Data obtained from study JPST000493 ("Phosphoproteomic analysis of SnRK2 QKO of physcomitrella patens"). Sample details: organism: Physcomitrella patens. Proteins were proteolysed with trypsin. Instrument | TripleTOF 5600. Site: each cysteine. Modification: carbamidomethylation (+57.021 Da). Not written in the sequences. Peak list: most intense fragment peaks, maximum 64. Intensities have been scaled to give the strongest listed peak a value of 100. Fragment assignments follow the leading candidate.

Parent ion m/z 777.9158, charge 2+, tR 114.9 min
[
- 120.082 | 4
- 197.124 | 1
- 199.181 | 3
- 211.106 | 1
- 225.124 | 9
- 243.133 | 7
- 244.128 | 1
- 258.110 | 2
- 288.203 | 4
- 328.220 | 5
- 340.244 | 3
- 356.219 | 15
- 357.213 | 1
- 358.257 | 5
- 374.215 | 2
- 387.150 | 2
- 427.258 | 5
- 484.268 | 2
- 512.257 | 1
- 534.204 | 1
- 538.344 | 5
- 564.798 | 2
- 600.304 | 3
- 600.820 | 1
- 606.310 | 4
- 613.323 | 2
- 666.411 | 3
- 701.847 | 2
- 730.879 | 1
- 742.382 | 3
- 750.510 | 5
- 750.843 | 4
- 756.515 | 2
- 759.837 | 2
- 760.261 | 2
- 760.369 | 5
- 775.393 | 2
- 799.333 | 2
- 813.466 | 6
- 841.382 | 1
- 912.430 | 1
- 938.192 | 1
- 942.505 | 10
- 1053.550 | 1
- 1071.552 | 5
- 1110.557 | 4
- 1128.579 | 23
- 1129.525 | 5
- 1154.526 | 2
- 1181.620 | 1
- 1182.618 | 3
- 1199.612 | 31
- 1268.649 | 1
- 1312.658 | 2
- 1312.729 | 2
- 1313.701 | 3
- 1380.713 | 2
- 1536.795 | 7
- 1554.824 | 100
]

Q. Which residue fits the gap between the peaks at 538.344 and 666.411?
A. Gap of 128.067 observed, consistent with residue mass 128.059 for glutamine (Q).

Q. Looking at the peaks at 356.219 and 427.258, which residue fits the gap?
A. That is a gap of 71.039, so it matches alanine (A) (residue mass 71.037).

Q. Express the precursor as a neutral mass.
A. By the relation M = (m/z − 1.00728) × 2, M is 1553.817 Da.

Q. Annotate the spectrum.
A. [(120.08, "imm(F)"), (225.12, "b2-18"), (243.13, "b2"), (258.11, "int. AGE"), (288.20, "y2"), (328.22, "a3"), (356.22, "b3"), (387.15, "int. AGEE"), (427.26, "b4"), (484.27, "b5"), (538.34, "y4"), (564.80, "y9^2"), (600.30, "y10^2"), (613.32, "b6"), (666.41, "y5"), (813.47, "y6"), (942.51, "y7"), (1053.55, "y8-18"), (1071.55, "y8"), (1110.56, "y9-18"), (1128.58, "y9"), (1154.53, "b10"), (1181.62, "y10-18"), (1199.61, "y10"), (1380.71, "b12"), (1554.82, "parent")]

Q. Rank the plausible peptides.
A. [Acetyl]-SLIAGEEFQHILR
Confidence in the match: 99%

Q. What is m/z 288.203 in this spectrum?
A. The signal at m/z 288.203 is annotated y2: the last 2 residues (LR), charge 1+.